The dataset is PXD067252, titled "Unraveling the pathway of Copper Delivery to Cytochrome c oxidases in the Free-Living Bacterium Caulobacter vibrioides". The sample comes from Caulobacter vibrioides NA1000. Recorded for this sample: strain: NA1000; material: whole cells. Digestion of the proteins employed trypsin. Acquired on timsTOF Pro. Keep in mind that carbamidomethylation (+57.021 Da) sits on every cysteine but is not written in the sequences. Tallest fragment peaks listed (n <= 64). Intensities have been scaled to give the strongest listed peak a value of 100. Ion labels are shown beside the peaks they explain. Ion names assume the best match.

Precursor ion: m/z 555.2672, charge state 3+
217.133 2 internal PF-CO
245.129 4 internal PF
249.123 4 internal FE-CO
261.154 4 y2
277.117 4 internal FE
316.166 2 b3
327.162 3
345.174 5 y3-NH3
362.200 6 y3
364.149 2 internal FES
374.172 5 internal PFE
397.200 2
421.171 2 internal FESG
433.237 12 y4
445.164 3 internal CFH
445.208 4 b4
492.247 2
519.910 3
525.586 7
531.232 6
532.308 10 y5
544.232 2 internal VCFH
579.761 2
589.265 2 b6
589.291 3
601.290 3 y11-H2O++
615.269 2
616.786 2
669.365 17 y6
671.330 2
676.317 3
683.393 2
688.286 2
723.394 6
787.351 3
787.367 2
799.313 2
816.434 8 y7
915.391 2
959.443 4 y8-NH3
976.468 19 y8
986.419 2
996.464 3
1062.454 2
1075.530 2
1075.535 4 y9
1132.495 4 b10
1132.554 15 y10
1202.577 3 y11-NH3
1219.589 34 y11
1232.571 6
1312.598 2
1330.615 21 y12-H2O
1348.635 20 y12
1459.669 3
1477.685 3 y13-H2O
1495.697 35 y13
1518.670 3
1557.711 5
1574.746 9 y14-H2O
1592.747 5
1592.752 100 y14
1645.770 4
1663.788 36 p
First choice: APFESGVCFHVATNK (confident, 99%)
Modifications: only the fixed ones
Calculated monoisotopic mass: 1662.7824 Da
Backbone bonds with an ion: 13 of 14
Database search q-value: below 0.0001
Protein: Lipoprotein (CCNA_01534, A0A0H3C865)
Position in protein: 27-41
Protein's organism: Caulobacter vibrioides
Observed mass: 1662.780 Da
Order taken from the database: N14-K15